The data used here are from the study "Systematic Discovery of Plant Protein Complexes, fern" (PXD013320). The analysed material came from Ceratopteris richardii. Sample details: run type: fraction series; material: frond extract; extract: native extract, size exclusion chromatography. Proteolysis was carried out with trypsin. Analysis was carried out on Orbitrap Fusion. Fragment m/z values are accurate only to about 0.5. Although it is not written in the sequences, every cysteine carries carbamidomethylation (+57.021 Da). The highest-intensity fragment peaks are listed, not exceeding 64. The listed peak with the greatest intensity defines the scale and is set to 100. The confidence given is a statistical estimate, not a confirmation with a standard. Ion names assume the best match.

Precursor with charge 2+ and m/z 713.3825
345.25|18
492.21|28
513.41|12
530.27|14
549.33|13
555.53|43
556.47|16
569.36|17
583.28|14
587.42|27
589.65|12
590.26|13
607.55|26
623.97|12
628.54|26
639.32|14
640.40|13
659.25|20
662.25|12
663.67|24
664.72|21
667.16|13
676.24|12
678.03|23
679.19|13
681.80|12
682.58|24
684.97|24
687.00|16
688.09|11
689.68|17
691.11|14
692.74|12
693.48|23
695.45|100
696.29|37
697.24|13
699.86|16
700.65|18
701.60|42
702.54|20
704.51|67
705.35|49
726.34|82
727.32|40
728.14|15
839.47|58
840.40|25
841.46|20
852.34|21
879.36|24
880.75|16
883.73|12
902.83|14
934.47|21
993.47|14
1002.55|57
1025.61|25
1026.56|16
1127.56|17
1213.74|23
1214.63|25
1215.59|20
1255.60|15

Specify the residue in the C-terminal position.
Arginine, R.

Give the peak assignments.
y3 345.25
y4 492.21
y5 639.32
y6 726.34
y7 839.47
y8 1025.61
y8(2+) 513.41
y10 1213.74
y10(2+) 607.55
b5 587.42
b6 700.65
b8 934.47
b5-H2O 569.36
p-H2O(2+) 704.51
y6 M+1 727.32
y7 M+1 840.40
y8 M+1 1026.56

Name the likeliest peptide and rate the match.
VLSTWLSM(+15.99)FGLR
Match probability: 99%

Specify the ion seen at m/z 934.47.
The ion observed at m/z 934.47 is b8. It represents the first 8 residues (VLSTWLSM), charge 1+.

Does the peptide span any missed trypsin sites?
No, none.

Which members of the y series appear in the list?
y3, y4, y5, y6, y7, y8 and y10.